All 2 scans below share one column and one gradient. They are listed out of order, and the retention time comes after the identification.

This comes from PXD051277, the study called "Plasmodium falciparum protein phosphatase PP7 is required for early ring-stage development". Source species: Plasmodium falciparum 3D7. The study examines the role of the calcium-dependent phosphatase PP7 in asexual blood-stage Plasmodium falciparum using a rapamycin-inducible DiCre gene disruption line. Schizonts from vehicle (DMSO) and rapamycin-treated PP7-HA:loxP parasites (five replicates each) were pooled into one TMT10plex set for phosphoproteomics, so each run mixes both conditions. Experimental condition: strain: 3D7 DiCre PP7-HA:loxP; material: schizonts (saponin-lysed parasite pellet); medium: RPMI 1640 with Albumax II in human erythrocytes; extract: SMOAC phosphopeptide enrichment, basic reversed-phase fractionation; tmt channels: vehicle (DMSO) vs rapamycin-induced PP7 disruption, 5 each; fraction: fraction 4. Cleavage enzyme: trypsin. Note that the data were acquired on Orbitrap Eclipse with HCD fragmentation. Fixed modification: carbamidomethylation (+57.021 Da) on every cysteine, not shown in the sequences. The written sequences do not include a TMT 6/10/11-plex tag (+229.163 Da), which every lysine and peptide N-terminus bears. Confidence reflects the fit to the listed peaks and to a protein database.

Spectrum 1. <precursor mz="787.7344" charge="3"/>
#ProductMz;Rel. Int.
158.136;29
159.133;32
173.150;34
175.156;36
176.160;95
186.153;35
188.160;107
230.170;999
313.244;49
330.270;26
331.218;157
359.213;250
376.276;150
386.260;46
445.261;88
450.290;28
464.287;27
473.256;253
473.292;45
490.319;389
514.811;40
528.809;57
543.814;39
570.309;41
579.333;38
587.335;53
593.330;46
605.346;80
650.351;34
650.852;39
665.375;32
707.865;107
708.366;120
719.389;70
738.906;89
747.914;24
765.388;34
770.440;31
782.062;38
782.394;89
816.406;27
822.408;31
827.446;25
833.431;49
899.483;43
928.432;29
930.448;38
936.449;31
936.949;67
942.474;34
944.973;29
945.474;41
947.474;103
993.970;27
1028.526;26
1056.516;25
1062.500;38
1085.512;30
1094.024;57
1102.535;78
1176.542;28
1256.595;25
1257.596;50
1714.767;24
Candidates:
* ENPKEENDNNNDNK [near certain, 99%]
Identified fragments: 230.170: intact tag, 331.218: a1, 359.213: b1, 376.276: y1, 445.261: a2, 464.287: b4²⁺, 473.256: b2, 473.292: y2-NH3, 490.319: y2, 528.809: b5²⁺, 570.309: b3, 587.335: y3-H2O, 593.330: b6²⁺, 605.346: y3, 650.351: b7²⁺, 650.852: b7²⁺ 13C, 707.865: b8²⁺, 708.366: b8²⁺ 13C, 719.389: y4, 782.062: prec-NH3³⁺, 782.394: prec-NH3³⁺ 13C, 816.406: y5-NH3, 827.446: internal PKEEN, 833.431: y5, 930.448: y6-NH3, 936.449: b12²⁺, 936.949: b12²⁺ 13C, 942.474: internal PKEEND, 944.973: y12²⁺, 945.474: y12²⁺ 13C, 947.474: y6, 1062.500: y7, 1176.542: y8
RT: 32.7 min

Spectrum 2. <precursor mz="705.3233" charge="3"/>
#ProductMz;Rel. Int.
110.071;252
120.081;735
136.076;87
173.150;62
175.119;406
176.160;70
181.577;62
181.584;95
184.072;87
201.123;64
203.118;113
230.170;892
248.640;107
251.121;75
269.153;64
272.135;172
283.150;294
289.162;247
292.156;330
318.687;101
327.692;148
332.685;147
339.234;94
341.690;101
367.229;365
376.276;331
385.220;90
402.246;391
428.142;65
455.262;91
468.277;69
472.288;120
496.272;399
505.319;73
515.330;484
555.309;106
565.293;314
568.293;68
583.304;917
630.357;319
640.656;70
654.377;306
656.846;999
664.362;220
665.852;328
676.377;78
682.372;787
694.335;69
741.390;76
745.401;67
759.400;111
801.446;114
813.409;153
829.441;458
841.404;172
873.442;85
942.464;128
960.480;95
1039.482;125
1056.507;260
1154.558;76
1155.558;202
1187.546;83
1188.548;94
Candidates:
* HESVFMNS[+79.9663]NEDILNR [near certain, 99%]
Identified fragments: 110.071: immonium H, 120.081: immonium F, 175.119: y1, 230.170: intact tag, 248.640: b2²⁺, 272.135: y2-NH3, 283.150: b3-H2O²⁺, 289.162: y2, 292.156: b3²⁺, 332.685: b4-H2O²⁺, 339.234: a1, 341.690: b4²⁺, 367.229: b1, 385.220: y3-NH3, 402.246: y3, 468.277: a2, 496.272: b2, 515.330: y4, 555.309: a3, 565.293: b3-H2O, 583.304: b3, 630.357: y5, 654.377: a4, 664.362: b4-H2O, 682.372: b4, 741.390: y6-H2O, 759.400: y6, 801.446: a5, 829.441: b5, 873.442: y7, 942.464: b6-H2O, 960.480: b6, 1056.507: b7-H2O, 1187.546: y10-H3PO4, 1188.548: y10-H3PO4 13C
RT: 85.1 min